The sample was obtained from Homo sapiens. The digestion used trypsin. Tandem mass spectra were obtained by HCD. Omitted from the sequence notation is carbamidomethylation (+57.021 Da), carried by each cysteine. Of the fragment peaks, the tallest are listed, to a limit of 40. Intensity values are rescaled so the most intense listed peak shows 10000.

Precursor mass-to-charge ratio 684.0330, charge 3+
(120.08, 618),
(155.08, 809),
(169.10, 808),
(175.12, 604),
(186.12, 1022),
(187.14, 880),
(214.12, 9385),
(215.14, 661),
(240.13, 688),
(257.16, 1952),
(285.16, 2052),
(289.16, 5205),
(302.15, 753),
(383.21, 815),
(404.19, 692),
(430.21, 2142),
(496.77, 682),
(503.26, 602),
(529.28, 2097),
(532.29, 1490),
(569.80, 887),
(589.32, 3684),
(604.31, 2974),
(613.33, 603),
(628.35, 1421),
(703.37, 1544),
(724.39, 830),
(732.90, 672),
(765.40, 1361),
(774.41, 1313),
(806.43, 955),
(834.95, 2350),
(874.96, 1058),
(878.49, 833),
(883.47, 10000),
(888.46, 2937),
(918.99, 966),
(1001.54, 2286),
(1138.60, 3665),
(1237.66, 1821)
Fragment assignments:
m/z 883.47: y16++
m/z 214.12: b3
m/z 289.16: y2
m/z 1138.60: y10
m/z 604.31: y5
m/z 888.46: y8
m/z 834.95: y15++
m/z 1001.54: y9
m/z 430.21: int PGFQ
m/z 529.28: int PGFQV
m/z 285.16: b4
m/z 257.16: a4
m/z 1237.66: y11
m/z 703.37: y6
m/z 628.35: int PGFQVV
m/z 774.41: y7
m/z 874.96: y16-NH3++
m/z 186.12: a3
m/z 918.99: y17++
m/z 806.43: y14++
m/z 569.80: y10++
m/z 724.39: y13-NH3++
m/z 155.08: int PG
m/z 169.10: int AP
m/z 302.15: int PGF
m/z 404.19: y3
m/z 732.90: y13++
m/z 120.08: imm(F)
m/z 175.12: y1
m/z 503.26: y4
Hits:
1) GGVAPGFQVVHLNAVTVDNR (confidence 99%)
Mods: none
Chemical formula: C90H144N28O27
Precursor error: +0.8 ppm
Share of listed intensity explained: 85%
Bond coverage: 16 of 19
Protein match: Zinc finger MYND domain-containing protein 19 (ZMYND19, Q96E35)
Position in protein: 78-97